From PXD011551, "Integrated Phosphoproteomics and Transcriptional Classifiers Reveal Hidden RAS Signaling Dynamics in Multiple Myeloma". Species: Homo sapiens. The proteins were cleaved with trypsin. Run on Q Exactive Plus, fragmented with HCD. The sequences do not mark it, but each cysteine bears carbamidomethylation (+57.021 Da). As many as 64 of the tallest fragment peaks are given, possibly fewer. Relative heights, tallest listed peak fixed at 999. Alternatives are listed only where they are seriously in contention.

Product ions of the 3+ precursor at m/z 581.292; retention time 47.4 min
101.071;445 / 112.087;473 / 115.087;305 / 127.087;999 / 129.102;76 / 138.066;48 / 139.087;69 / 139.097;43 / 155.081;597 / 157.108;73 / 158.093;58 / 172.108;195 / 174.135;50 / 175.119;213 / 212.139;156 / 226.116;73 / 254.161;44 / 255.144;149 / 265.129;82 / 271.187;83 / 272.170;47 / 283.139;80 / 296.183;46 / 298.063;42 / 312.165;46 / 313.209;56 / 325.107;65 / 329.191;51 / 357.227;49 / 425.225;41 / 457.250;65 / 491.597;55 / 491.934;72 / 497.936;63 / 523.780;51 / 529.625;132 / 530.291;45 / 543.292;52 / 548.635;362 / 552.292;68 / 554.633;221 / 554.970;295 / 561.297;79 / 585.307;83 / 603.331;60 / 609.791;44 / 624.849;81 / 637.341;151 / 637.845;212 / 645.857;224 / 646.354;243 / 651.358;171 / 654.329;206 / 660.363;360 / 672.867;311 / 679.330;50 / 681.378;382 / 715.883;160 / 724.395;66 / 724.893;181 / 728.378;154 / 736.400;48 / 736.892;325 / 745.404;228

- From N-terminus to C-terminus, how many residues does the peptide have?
  Its length is 16 residues.

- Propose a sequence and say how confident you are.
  {"GPQAGLGPRRS[Phospho]QQGPR": "very high"}

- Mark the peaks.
  m/z 127.09: a2+
m/z 155.08: b2+
m/z 112.09: Imm-R-NH3
m/z 101.07: Imm-Q
m/z 681.38: y13-H3PO4++
m/z 548.64: p-H3PO4+++
m/z 646.35: y12-H3PO4++ isotope
m/z 745.40: y14-H3PO4++
m/z 645.86: y12-H3PO4++
m/z 175.12: y1+
m/z 654.33: y6-H3PO4+
m/z 255.14: a3+
m/z 585.31: y5+
m/z 265.13: b3-H2O+
m/z 283.14: b3+
m/z 157.11: y1-H2O+
m/z 457.25: y4+
m/z 158.09: y1-NH3+
m/z 329.19: y3+
m/z 272.17: y2+
m/z 312.17: y3-NH3+
m/z 530.29: b11-H3PO4++
m/z 254.16: y2-H2O+
m/z 609.79: y10++

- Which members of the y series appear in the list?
  y1, y2, y3, y4, y5 and y10.

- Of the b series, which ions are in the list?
  b2 and b3.

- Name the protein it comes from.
  Isoform 7 of Eukaryotic translation initiation factor 4 gamma 1 (EIF4G1, Q04637-7), residues 499 to 514.

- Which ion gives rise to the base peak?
  The annotation at m/z 127.087 is a2+, which stands for the first 2 residues (GP), charge 1+, minus CO.